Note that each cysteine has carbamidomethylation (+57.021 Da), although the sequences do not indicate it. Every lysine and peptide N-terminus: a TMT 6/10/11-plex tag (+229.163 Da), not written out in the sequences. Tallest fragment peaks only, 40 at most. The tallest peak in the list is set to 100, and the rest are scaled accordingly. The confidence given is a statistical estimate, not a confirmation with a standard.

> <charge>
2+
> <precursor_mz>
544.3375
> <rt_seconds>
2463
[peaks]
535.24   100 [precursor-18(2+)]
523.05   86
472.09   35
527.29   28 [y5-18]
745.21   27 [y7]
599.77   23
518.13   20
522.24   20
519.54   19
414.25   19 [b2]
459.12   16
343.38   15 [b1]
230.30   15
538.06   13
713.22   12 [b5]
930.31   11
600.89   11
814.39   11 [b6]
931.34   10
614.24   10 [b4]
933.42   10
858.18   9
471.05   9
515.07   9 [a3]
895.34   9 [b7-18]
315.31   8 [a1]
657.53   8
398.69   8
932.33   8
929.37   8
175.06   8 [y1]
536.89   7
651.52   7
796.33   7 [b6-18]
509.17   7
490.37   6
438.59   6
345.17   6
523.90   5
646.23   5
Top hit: LAEAVTVR
Confidence: high, 98%
Runners-up: none
Modified residues: only the fixed ones | Monoisotopic mass: 1086.6600 Da | Error: +0.4 ppm | Share of listed intensity explained: 40% | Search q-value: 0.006 | Species: Mus musculus

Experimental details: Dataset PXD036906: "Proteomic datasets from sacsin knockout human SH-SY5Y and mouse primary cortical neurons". The sample was sourced from Mus musculus. Digestion was done with trypsin. Acquired with CID fragmentation. Low-resolution MS/MS; allow 0.5 m/z on fragment masses.